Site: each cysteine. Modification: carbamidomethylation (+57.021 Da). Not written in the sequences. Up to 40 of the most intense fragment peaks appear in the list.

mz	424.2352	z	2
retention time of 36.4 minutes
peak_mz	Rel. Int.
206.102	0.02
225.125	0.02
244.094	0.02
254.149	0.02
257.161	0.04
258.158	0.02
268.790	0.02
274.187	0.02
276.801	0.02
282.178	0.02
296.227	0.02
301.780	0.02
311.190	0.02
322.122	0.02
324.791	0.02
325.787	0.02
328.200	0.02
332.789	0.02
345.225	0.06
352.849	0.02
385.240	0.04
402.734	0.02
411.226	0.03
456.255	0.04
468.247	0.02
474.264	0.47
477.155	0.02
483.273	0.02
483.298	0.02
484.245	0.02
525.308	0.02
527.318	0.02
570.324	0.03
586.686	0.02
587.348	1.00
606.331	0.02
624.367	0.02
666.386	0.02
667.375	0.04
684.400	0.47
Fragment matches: y2 at 274.187; y3 at 345.225; y4 at 474.264; y5 at 587.348; y6 at 684.400; y2-17 at 257.161; y3-17 at 328.200; y4-18 at 456.255; y5-17 at 570.324; y6-18 at 666.386; y6-17 at 667.375
Suggested sequence: YPLEAVR, very strong, 99%
Mods: none | Chemical formula: C39H62N10O11 | Bonds covered: 5 of 6 | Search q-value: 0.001 | Order not fixed by the main ion series: V6-R7

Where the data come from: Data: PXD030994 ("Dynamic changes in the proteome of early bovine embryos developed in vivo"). The sample was taken from Bos taurus. Experimental condition: strain: Holstein (donor dams); material: pooled embryos; setting: developed in vivo; time: 8-12 cell stage. The digesting enzyme was trypsin. Instrument of acquisition: timsTOF Pro.